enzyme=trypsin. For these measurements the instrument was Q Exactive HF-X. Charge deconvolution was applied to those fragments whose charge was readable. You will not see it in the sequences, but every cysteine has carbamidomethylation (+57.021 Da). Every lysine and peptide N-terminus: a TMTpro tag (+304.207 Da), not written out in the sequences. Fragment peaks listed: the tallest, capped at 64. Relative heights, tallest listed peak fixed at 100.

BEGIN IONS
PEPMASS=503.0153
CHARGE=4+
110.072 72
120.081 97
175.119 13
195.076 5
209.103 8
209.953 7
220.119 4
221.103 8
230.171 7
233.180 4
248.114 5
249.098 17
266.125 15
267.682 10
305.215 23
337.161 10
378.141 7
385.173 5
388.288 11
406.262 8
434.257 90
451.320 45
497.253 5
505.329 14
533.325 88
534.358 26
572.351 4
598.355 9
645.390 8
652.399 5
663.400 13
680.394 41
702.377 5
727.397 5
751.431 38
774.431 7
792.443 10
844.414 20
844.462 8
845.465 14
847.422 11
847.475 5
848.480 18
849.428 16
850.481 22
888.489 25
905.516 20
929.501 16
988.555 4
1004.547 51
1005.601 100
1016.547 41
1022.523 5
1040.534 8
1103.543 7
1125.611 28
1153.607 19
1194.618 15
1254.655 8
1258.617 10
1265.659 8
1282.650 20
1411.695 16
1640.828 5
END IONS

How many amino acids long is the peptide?
Number of residues: 11.

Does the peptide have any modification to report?
Yes, modified as follows: oxidation on M10.

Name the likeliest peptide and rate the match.
EVFAHQHEEM[+15.9949]K
ID confidence: 99%

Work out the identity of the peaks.
imm. F 120.08 | b1 434.26 | b2 533.33 | imm. H 110.07 | y1 451.32 | b6 1016.55 | b3 680.39 | b4 751.43 | a7 1125.61 | y2-64 534.36 | b5 888.49 | intact tag 305.22 | b8 1282.65 | b7 1153.61 | y5-64 929.50 | b9 1411.70 | y7-64 1194.62 | int. HQ 266.13 | a2 505.33 | y3-64 663.40 | y7 1258.62 | y4-64 792.44 | int. AHQ 337.16 | y2 598.36 | a8 1254.66 | int. AH 209.10 | a1 406.26 | y8-64 1265.66 | y6-18 1103.54 | a3 652.40 | y5^2+ 497.25 | y3 727.40 | a6 988.56

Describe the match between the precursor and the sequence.
The m/z calculates to 503.0156, so the error is -0.6 ppm.